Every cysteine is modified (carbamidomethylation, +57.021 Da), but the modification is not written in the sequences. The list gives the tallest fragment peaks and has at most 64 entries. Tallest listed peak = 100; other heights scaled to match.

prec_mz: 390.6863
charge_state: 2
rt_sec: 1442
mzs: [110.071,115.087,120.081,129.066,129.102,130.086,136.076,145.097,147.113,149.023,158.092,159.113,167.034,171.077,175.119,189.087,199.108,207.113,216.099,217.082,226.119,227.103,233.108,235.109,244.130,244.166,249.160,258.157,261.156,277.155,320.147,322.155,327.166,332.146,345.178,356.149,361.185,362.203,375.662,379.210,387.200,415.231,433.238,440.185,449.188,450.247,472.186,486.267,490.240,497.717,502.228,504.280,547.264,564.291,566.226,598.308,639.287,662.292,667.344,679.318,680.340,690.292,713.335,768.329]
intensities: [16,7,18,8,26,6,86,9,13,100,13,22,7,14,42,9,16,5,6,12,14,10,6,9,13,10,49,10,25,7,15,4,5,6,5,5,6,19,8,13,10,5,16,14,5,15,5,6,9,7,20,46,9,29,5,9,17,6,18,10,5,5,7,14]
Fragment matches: y1 +R = 175.12; y3 +GF = 379.21; y4 +A = 450.25; y5 +N = 564.29; y6 +D = 679.32; b2 +TD = 217.08; y1-NH3 = 158.09; y5-NH3 = 547.26; y6-NH3 = 662.29; a2 = 189.09; F immonium = 120.08
Ranking:
1. TDNAGFR - very high, 99%
Modified residues: none
Formula: C32H49N11O12
Mass error: +2.3 ppm
Matched intensity: 18%
Cleavages seen: 5 of 6
Protein: Uracil phosphoribosyltransferase (upp, P9WFF3)
Location: 23-29
Taxon: Mycobacterium tuberculosis
Observed mass: 779.358 Da
Residues the ladder does not order: G5-F6
Probably co-isolated: LYAATNK, 2+, precursor 390.72. Ions: y1 = 147.11; y2 = 261.16; b2 = 277.16; y3 = 362.20; y4 = 433.24; y5 = 504.28; y6 = 667.34

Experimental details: Organism of origin: Mycobacterium tuberculosis H37Rv. The protease used was trypsin. Instrument of acquisition: Orbitrap Eclipse.